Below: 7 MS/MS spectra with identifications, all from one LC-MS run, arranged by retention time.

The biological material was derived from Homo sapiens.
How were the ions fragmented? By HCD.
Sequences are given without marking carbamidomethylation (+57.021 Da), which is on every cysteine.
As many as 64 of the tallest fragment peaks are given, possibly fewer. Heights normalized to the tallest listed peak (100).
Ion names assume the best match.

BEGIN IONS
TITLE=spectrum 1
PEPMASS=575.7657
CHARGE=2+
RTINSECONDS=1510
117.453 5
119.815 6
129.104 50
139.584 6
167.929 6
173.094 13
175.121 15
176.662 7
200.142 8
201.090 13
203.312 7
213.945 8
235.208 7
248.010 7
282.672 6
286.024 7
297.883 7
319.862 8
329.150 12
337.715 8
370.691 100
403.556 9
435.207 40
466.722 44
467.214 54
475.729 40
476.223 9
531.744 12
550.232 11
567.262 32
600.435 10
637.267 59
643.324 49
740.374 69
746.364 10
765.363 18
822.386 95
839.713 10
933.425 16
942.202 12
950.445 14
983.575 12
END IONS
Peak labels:
y7: 822.386
y5: 637.267
y8-NH3 2+: 467.214
y8-H2O 2+: 466.722
y8 2+: 475.729
y3: 435.207
y6: 765.363
y8-NH3: 933.425
y1: 175.121
y8: 950.445
a2: 173.094
b2: 201.090
b3: 329.150
y4: 550.232
Peptide candidates: {"AEQGKSDMER": "99%"}

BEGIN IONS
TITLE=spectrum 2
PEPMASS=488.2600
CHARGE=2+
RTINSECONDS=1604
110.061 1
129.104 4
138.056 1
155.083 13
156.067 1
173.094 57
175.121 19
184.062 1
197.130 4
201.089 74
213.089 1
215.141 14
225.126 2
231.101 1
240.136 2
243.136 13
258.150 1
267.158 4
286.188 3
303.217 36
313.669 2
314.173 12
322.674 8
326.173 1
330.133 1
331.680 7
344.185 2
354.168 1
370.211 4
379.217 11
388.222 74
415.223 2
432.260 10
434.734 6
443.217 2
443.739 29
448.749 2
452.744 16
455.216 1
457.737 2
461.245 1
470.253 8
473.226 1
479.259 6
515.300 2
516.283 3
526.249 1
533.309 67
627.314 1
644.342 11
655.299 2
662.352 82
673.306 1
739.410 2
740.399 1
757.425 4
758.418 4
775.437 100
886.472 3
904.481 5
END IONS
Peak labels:
y6: 775.437
y5: 662.352
b2: 201.089
y6 2+: 388.222
y4: 533.309
a2: 173.094
y2: 303.217
y7-H2O 2+: 443.739
y1: 175.121
y7 2+: 452.744
EL-CO internal: 215.141
EL internal: 243.136
b3: 314.173
y5-H2O: 644.342
y6-H2O 2+: 379.217
y3: 432.260
y5-H2O 2+: 322.674
y5 2+: 331.680
prec-H2O 2+: 479.259
y7: 904.481
y6-H2O: 757.425
y4 2+: 267.158
y7-H2O: 886.472
y4-NH3: 516.283
y2-NH3: 286.188
b4: 443.217
y4-H2O: 515.300
EL-H2O internal: 225.126
a4: 415.223
LET internal: 344.185
b6-H2O: 655.299
ET-H2O internal: 213.089
LET-H2O internal: 326.173
ET internal: 231.101
y4-H2O 2+: 258.150
b6: 673.306
ELET internal: 473.226
Peptide candidates: {"AELETEKR": "90%"}

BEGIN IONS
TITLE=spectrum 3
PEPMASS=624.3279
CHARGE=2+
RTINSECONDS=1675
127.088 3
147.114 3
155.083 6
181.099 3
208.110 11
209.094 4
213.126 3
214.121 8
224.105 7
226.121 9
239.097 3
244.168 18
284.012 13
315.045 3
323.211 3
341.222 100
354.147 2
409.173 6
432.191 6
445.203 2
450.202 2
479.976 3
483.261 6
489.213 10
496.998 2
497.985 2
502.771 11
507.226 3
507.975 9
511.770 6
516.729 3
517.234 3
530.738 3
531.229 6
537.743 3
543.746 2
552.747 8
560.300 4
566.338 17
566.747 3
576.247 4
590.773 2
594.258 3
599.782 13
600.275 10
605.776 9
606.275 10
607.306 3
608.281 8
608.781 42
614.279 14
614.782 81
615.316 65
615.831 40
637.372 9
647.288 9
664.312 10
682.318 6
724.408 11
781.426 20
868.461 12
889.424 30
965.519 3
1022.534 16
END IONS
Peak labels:
y3: 341.222
prec-H2O 2+: 615.316
b10-H2O: 889.424
y8: 781.426
y2: 244.168
y5: 566.338
y11: 1022.534
y9: 868.461
b2-H2O: 208.110
y7: 724.408
y11-H2O 2+: 502.771
b8-H2O: 664.312
y6: 637.372
b2: 226.121
y10 2+: 483.261
b8: 682.318
y11 2+: 511.770
PG internal: 155.083
y12 2+: 560.300
b2-NH3: 209.094
y1: 147.114
y3-H2O: 323.211
PG-CO internal: 127.088
y10: 965.519
b7-NH3: 594.258
b6-NH3: 507.226
b5-NH3: 450.202
Peptide candidates: {"QPGPSGSAPQPPK": "99%"}

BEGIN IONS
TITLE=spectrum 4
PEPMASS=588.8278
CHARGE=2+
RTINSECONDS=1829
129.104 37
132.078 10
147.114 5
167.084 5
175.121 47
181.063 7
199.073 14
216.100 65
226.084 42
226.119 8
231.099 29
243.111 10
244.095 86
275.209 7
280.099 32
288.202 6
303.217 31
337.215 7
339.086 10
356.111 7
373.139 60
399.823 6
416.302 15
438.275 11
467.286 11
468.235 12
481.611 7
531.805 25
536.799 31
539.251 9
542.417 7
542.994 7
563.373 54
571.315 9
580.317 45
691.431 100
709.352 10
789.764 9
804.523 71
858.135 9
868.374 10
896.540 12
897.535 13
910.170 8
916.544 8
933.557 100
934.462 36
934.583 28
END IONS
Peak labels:
y7: 933.557
y5: 691.431
b2: 244.095
y6: 804.523
a2: 216.100
b3: 373.139
y4: 563.373
y1: 175.121
prec-NH3 2+: 580.317
b2-H2O: 226.084
y2: 303.217
y8 2+: 531.805
y3: 416.302
y7 2+: 467.286
b3-NH3: 356.111
Peptide candidates: {"NEEIQFLKR": "99%"}

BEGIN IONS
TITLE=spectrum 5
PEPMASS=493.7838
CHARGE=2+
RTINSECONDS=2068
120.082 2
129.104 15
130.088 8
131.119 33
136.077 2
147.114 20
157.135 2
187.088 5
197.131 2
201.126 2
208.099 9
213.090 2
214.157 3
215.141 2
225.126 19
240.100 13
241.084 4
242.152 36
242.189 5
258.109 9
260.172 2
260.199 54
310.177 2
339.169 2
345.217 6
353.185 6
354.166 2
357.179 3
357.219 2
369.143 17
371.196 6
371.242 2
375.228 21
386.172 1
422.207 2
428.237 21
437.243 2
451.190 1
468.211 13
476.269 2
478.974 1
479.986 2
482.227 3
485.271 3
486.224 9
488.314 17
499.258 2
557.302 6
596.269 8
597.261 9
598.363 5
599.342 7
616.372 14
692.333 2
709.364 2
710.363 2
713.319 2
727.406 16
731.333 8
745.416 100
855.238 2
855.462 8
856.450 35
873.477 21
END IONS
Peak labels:
y6: 745.416
y2: 260.199
b2: 242.152
y7-NH3: 856.450
y3: 375.228
y7-H2O 2+: 428.237
y7: 873.477
y1: 147.114
b2-NH3: 225.126
y4: 488.314
y6-H2O: 727.406
y1-H2O: 129.104
y5: 616.372
QE-H2O internal: 240.100
QE internal: 258.109
EQLD internal: 486.224
y1-NH3: 130.088
y7-H2O: 855.462
y5-NH3: 599.342
b3-H2O: 353.185
b3: 371.196
y5-H2O: 598.363
y2-H2O: 242.189
QLD internal: 357.179
b4-NH3: 482.227
a2: 214.157
prec-NH3 2+: 485.271
y7 2+: 437.243
y3-H2O: 357.219
b4: 499.258
b6-H2O: 709.364
b3-NH3: 354.166
QEQ internal: 386.172
Peptide candidates: {"LQEQLDLK": "99%"}

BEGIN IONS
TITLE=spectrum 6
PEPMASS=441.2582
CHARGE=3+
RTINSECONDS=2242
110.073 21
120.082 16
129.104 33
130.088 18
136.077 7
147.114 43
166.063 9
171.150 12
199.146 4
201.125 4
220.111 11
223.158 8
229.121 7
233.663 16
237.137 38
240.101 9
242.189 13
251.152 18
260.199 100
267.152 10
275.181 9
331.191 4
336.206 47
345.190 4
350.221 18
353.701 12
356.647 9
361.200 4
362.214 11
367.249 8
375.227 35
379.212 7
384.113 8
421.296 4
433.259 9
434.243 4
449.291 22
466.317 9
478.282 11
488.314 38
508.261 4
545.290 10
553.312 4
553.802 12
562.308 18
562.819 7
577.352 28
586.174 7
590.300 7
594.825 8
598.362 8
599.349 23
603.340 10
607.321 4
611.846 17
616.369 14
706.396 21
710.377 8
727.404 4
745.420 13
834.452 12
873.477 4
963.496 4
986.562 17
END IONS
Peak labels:
y2: 260.199
b3: 336.206
y1: 147.114
y4: 488.314
VH internal: 237.137
y3: 375.227
y1-H2O: 129.104
b5: 577.352
y5-NH3: 599.349
b4: 449.291
b6: 706.396
H immonium: 110.073
y1-NH3: 130.088
HL internal: 251.152
VHL internal: 350.221
y8: 986.562
y10 2+: 611.846
y5: 616.369
y2-H2O: 242.189
y6: 745.420
a2: 171.150
y9-NH3 2+: 553.802
b6 2+: 353.701
b7: 834.452
VHLQ internal: 478.282
y10-NH3 2+: 603.340
HL-CO internal: 223.158
y5-H2O: 598.362
LD internal: 229.121
HLQ internal: 379.212
LD-CO internal: 201.125
b6-NH3 2+: 345.190
y6-H2O: 727.404
y7: 873.477
y9-H2O 2+: 553.312
a4: 421.296
b2: 199.146
Peptide candidates: {"VVHLQEQLDLK": "99%"}

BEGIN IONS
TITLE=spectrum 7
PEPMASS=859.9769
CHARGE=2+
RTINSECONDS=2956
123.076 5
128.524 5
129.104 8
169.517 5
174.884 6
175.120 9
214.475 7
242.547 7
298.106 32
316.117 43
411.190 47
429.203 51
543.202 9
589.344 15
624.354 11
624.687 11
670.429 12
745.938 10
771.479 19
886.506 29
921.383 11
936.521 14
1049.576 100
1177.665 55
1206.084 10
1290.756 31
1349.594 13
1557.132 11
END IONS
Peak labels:
y9: 1049.576
y10: 1177.665
b4: 429.203
b4-H2O: 411.190
b3: 316.117
b3-H2O: 298.106
y11: 1290.756
y8: 886.506
y7: 771.479
y10 2+: 589.344
y6: 670.429
y13 2+: 745.938
y1: 175.120
Peptide candidates: {"(ac)-ADSLLKYDTPVLVSR": "99%"}